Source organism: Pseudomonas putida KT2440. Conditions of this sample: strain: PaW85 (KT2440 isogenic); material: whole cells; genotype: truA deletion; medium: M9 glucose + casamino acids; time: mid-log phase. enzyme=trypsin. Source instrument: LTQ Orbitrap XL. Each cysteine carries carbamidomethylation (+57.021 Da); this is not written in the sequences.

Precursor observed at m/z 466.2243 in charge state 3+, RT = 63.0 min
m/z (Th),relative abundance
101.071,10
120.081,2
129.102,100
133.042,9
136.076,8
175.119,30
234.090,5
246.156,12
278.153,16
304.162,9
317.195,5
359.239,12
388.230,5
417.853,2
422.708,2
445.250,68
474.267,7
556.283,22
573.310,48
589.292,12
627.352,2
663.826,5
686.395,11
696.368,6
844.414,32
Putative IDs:
#1 CTYKPSADDLAR	confident
Elemental formula: C58H93N17O21S
Monoisotopic mass: 1395.6453 Da
Bonds covered: 6 of 11
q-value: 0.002
Species: Pseudomonas putida
Order taken from the database: C1-K4, P5-A7
Identified fragments: 175.119 = y1, 246.156 = y2, 359.239 = y3, 474.267 = y4, 589.292 = y5, 844.414 = y8, 422.708 = y8^2+, 133.042 = a1, 234.090 = a2, 136.076 = Imm-Y